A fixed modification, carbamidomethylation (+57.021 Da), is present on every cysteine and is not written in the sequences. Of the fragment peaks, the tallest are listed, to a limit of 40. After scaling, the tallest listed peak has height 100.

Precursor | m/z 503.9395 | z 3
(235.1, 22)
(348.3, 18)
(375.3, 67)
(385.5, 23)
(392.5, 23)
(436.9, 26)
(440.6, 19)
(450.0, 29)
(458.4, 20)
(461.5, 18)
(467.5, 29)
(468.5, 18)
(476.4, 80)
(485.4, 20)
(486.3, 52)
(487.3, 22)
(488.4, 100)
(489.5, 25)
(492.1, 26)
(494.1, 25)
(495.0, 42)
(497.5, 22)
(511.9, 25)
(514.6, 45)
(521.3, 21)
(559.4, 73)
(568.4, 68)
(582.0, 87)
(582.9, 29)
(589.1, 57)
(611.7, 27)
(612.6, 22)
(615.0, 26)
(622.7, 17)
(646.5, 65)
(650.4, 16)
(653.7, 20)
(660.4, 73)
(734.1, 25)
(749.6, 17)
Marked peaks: y(3) +SLR 375.3 | y(4) +I 488.4 | y(5) +A 559.4 | b(6) 650.4 | b(9)^2+ +DDA 476.4 | b(10)^2+ +A 511.9 | b(11)^2+ +I 568.4 | b(12)^2+ +S 611.7 | b(9)-18^2+ 467.5 | y(4) iso1 489.5
Peptide: AHNTLLDDAAISLR (0.99)
Theoretical neutral mass: 1508.7947 Da; Precursor mass error: +1.3 ppm; Intensity explained: 35%; Backbone bonds with an ion: 5 of 13; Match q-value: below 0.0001; Precursor neutral mass: 1508.797 Da; Order taken from the database: A1-L6, D7-A9, L13-R14

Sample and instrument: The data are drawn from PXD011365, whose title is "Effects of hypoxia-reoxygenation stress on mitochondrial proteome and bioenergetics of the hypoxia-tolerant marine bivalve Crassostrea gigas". In terms of species, the sample is from Magallana gigas. Conditions of this sample: material: gill mitochondria; extract: phosphoprotein-enriched mitochondrial proteins. Peptides were generated by digestion with trypsin. Fragment masses are of low resolution, good to about 0.5 m/z.